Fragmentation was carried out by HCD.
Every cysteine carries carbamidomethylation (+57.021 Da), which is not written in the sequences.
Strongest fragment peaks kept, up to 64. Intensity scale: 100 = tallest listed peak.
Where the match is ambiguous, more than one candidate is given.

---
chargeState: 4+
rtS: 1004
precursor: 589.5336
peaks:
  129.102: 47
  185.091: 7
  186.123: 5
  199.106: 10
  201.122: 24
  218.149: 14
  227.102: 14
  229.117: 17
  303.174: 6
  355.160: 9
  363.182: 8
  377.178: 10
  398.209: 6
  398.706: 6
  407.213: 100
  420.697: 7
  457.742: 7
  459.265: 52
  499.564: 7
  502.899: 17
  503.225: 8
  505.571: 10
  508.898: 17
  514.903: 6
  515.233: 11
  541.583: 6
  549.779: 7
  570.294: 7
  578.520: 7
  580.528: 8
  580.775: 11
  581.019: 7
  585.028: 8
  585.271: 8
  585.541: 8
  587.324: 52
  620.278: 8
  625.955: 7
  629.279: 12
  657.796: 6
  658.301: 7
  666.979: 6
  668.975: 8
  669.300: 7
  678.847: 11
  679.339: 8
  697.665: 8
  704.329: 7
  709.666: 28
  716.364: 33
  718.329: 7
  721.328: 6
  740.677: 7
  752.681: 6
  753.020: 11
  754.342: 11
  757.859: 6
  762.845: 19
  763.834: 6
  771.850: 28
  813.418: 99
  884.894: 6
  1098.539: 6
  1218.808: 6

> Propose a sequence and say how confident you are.
VEKGSDHSSDKSPSTPEQGVQR
Confidence in the match: near certain

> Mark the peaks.
303.17 y2 | 459.27 y4 | 587.32 y5 | 716.36 y6 | 813.42 y7 | 407.21 y7 2+ | 457.74 y8 2+ | 1098.54 y10 | 549.78 y10 2+ | 666.98 y19 3+ | 709.67 y20 3+ | 752.68 y21 3+ | 229.12 b2 | 377.18 b7 2+ | 420.70 b8 2+ | 629.28 b12 2+ | 721.33 b14 2+ | 771.85 b15 2+ | 514.90 b15 3+ | 884.89 b17 2+ | 570.29 y5-NH3 | 398.21 y7-H2O 2+ | 398.71 y7-NH3 2+ | 199.11 b4-NH3 2+ | 620.28 b12-H2O 2+ | 669.30 b13-NH3 2+ | 762.85 b15-H2O 2+ | 201.12 a2 | 585.03 parent-H2O 4+ | 585.27 parent-NH3 4+ | 185.09 int(SP) | 186.12 int(KG) | 227.10 int(PE) | 355.16 int(PEQ) | 515.23 b15 3+ isotope | 753.02 y21 3+ isotope

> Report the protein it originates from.
Protein Aster-B (GRAMD1B, Q3KR37), residues 42 to 63.

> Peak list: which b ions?
b2, b7, b8, b12, b14, b15 and b17.

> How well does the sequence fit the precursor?
Calculated m/z: 589.5347; error: -1.9 ppm.

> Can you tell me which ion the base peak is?
For m/z 407.213, the assignment is y7 2+: the last 7 residues (PEQGVQR), charge 2+.